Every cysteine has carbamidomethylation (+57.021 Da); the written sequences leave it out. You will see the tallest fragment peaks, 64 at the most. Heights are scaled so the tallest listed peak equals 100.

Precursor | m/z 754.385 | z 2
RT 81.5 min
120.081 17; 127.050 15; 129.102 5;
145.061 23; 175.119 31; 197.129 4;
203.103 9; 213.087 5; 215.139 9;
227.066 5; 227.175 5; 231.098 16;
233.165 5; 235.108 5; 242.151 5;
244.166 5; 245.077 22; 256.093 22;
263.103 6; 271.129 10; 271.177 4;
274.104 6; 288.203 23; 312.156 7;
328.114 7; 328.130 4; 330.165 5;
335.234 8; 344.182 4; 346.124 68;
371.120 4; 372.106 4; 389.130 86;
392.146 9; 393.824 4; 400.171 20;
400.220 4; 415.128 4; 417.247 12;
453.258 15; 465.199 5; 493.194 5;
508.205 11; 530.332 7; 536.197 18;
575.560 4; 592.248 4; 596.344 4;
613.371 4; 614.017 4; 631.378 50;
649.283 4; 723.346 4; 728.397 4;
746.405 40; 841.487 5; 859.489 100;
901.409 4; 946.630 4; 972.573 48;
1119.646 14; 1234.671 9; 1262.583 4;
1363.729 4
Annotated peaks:
y1: 175.119
y2: 288.203
y3: 417.247
y4: 530.332
y5: 631.378
y6: 746.405
y7: 859.489
y8: 972.573
y9: 1119.646
y10: 1234.671
b1: 145.061
b2: 274.104
b3: 389.130
b4: 536.197
b5: 649.283
y2-NH3: 271.177
y3-NH3: 400.220
y5-H2O: 613.371
y6-H2O: 728.397
b2-H2O: 256.093
b3-H2O: 371.120
a4: 508.205
int(TL-H2O): 197.129
int(TL): 215.139
int(ED-H2O): 227.066
int(II): 227.175
int(DF-CO): 235.108
int(ED): 245.077
int(DF): 263.103
int(IDT-H2O): 312.156
int(IDT): 330.165
int(TLE): 344.182
int(EDF): 392.146
imm. F: 120.081
ID: [Carbamyl]-TEDFIIDTLELR
Est. probability: 0.99
Formula: C66H106N16O24
Explained intensity: 71%
Backbone bonds with an ion: 11 of 11
From protein: Exosome complex component 10 (EXOSC10, Q01780)
Precursor neutral mass: 1506.755 Da
Order not fixed by the main ion series: none

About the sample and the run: Derived from Homo sapiens. Sample conditions: clinical group: histologically normal; time: adult; material: monocytes; extract: basic reversed-phase peptide fractionation; method: basic reversed-phase fractionation, LTQ Orbitrap Elite; fraction: 08. The digest was prepared with trypsin. Fragmentation: HCD.